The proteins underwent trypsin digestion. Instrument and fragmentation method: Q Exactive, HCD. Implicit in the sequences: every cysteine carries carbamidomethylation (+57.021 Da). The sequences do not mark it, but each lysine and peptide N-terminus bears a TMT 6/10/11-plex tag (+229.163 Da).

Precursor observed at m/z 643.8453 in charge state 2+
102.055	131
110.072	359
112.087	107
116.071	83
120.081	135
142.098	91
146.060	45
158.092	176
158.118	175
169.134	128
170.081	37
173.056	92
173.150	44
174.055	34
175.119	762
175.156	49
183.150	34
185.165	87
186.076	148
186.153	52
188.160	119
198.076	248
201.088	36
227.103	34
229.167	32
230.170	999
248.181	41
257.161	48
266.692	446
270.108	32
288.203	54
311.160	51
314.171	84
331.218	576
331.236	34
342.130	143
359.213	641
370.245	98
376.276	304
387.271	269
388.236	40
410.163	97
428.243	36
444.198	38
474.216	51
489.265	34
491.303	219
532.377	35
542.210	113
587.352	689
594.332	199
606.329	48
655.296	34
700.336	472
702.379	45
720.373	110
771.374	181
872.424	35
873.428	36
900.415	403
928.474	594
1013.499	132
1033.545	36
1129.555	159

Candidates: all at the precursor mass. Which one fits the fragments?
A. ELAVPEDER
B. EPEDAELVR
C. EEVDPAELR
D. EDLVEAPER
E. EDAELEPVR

Pick B, EPEDAELVR.

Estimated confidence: 99%
Ions assigned: imm. E at 102.055; imm. R-NH3 at 112.087; y1-NH3+ at 158.092; y1+ at 175.119; int. AE at 201.088; int. PE at 227.103; whole tag at 230.170; y2-NH3+ at 257.161; int. AEL at 314.171; a1+ at 331.218; int. PED at 342.130; b1+ at 359.213; y3-NH3+ at 370.245; y3+ at 387.271; int. PEDAE at 542.210; y5+ at 587.352; int. PEDAEL at 655.296; b4+ at 700.336; y6+ at 702.379; b5+ at 771.374; a6+ at 872.424; a6+ 13C at 873.428; b6+ at 900.415; y8+ at 928.474; b7+ at 1013.499